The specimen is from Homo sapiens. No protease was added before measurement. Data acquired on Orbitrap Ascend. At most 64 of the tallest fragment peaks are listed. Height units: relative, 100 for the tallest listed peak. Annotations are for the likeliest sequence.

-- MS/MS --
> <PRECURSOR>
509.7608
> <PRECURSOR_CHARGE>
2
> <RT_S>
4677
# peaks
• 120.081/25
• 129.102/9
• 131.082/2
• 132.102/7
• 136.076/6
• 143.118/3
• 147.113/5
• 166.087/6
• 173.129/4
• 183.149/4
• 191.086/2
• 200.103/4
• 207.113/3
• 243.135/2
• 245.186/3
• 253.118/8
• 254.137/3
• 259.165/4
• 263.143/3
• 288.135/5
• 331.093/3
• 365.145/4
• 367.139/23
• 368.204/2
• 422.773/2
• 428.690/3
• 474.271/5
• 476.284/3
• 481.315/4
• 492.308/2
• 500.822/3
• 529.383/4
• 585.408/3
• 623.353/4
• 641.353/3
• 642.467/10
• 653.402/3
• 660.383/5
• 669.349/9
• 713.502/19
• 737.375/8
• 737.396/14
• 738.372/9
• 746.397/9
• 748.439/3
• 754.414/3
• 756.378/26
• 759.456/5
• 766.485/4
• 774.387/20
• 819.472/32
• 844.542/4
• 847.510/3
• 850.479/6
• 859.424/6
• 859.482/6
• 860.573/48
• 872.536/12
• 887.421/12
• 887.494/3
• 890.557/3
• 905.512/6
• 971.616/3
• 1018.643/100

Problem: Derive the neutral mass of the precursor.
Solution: First m/z − 1.00728, then × 2: 1017.507 Da.

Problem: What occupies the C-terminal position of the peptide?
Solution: Leucine or isoleucine (L/I)

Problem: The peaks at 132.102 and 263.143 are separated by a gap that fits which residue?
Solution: The match is methionine (M): gap 131.041, residue mass 131.040.

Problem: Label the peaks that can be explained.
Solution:
132.102 → y1 +L
263.143 → y2 +M
368.204 → b3 +RPN
669.349 → b6 +PGF
756.378 → b7 +S
887.421 → b8 +M
738.372 → b7-H2O
641.353 → a6
859.424 → a8
120.081 → imm. F

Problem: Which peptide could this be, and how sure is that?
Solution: RPNPGFSML (confident)
Likely co-fragmented peptide: GTFAIRLLK [z=2] - y1 147.113, y4 529.383, y5 642.467, y6 713.502, b7 759.456, y7 860.573, b8 872.536